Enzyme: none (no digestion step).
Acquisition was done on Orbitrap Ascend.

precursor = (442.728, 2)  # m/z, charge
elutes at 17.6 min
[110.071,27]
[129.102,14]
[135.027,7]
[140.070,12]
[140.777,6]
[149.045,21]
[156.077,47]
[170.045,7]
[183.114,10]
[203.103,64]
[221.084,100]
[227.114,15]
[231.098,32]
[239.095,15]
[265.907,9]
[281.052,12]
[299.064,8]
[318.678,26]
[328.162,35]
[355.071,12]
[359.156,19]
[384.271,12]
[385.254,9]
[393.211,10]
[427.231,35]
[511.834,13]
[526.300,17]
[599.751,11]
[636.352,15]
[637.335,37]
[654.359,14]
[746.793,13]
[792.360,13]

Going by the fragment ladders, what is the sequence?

Precursor m/z 442.728 at 2+ works out to 883.441 Da neutral mass.

y series, read from the C-terminus, beginning at water plus a proton (19.018):
y1 156.077: +137.059 = H
y2 227.114: +71.037 = A
y3 328.162: +101.048 = T
y4 427.231: +99.069 = V
y5 526.300: +99.069 = V
y6 654.359: +128.059 = Q
MH+ - last y ion: 230.09 = possibly E + T, or M + V

Stepping through the b ions from the N-terminus, beginning from a proton (1.007):
b2 231.098: +230.091 = possibly E + T, or M + V
b3 359.156: +128.058 = Q

Together the steps give [gap 230.091]QVVTAH, with each open stretch written as its mass.

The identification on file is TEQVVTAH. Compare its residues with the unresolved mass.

Gap 230.091 -> TE (230.090)
Calculated mass 883.440 Da; observed 883.441 Da.

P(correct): 99%
Marked peaks: imm. H 110.071 | y1 156.077 | a2 203.103 | y2 227.114 | b2 231.098 | y6-H2O^2 318.678 | y3 328.162 | b3 359.156 | y4 427.231 | y5 526.300 | y6-H2O 636.352 | y6-NH3 637.335 | y6 654.359